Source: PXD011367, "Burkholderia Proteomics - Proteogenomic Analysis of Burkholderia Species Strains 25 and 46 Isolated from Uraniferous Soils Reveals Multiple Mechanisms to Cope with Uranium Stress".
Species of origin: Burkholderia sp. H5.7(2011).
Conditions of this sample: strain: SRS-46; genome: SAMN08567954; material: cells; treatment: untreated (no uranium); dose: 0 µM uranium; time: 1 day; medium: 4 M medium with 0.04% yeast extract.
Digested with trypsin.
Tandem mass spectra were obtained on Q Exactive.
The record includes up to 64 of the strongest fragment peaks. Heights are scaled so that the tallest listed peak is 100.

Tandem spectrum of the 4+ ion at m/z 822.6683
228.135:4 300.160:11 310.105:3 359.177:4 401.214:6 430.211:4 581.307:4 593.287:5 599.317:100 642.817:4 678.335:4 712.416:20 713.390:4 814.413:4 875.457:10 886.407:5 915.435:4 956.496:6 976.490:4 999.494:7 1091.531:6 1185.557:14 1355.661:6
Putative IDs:
* LALEGDTGELGEVAIMNLADALDTYIPTPER, probability 90%
PTMs: none; Formula: C143H231N35O51S; Mass error: +4.9 ppm; Matched intensity: 74%; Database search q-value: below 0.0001; Stretches of unproven order: L1-E9, G11-E12, V13-A14, I15-L22, D23-T24, Y25-I26, P27-T28, P29-R31
Identified fragments:
m/z 228.135: int(NL)
m/z 300.160: y5 2+
m/z 401.214: y3
m/z 430.211: int(AIMN)
m/z 581.307: y5-H2O
m/z 599.317: y5
m/z 875.457: y7
m/z 886.407: b9
m/z 999.494: b10
m/z 1091.531: y9
m/z 1185.557: b12
m/z 1355.661: b14